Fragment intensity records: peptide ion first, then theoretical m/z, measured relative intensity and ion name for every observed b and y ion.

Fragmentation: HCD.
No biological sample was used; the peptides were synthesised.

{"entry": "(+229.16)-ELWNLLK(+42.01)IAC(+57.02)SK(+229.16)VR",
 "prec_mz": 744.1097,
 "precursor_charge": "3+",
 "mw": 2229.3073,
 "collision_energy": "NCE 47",
 "mzs": [175.12, 274.19, 359.21, 359.74, 472.30, 475.28, 531.82, 616.87, 658.38, 718.48, 772.42, 878.51, 885.50, 949.55, 998.59, 1062.63, 1168.69, 1232.73, 1345.82],
 "intensities": [28, 7, 92, 2, 80, 3, 5, 3, 40, 8, 100, 8, 40, 25, 15, 17, 4, 16, 7],
 "ann": ["y_1", "y_2", "b_1", "y_4 2+", "b_2", "y_6 2+", "y_7 2+", "y_8 2+", "b_3", "y_4", "b_4", "y_5", "b_5", "y_6", "b_6", "y_7", "b_7", "y_8", "y_9"]}

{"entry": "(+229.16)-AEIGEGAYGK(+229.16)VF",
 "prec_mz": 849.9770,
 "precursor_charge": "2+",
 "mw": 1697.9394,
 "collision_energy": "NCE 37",
 "mzs": [166.09, 301.21, 430.25, 543.33, 600.36, 622.41, 679.43, 717.90, 729.40, 767.44, 786.42, 842.50, 857.46, 913.53, 970.56, 1020.52, 1077.54, 1099.60, 1156.62, 1269.70, 1398.75],
 "intensities": [2, 39, 100, 31, 20, 11, 33, 55, 31, 20, 26, 26, 37, 9, 29, 20, 13, 7, 37, 15, 12],
 "ann": ["y_1", "b_1", "b_2", "b_3", "b_4", "y_3", "y_4", "b_10 2+", "b_5", "b_11 2+", "b_6", "y_5", "b_7", "y_6", "y_7", "b_8", "b_9", "y_8", "y_9", "y_10", "y_11"]}

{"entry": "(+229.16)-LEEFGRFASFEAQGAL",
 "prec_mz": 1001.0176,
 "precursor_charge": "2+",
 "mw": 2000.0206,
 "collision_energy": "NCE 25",
 "mzs": [132.10, 343.25, 388.22, 459.26, 472.30, 588.30, 590.32, 601.34, 633.84, 707.37, 735.37, 748.41, 771.89, 805.43, 807.41, 822.40, 871.44, 899.95, 935.47, 961.53, 1108.60, 1179.64, 1253.63, 1266.67, 1400.70, 1413.74, 1529.74, 1542.78, 1613.82, 1658.78],
 "intensities": [2, 11, 7, 5, 13, 3, 2, 11, 1, 5, 2, 4, 33, 2, 15, 3, 72, 45, 100, 5, 2, 7, 4, 2, 6, 3, 3, 4, 3, 4],
 "ann": ["y_1", "b_1", "y_4", "y_5", "b_2", "y_6", "b_8 2+", "b_3", "b_9 2+", "b_10 2+", "y_7", "b_4", "b_11 2+", "b_5", "b_12 2+", "y_8", "b_13 2+", "b_14 2+", "b_15 2+", "b_6", "b_7", "b_8", "y_12", "b_9", "y_13", "b_10", "y_14", "b_11", "b_12", "y_15"]}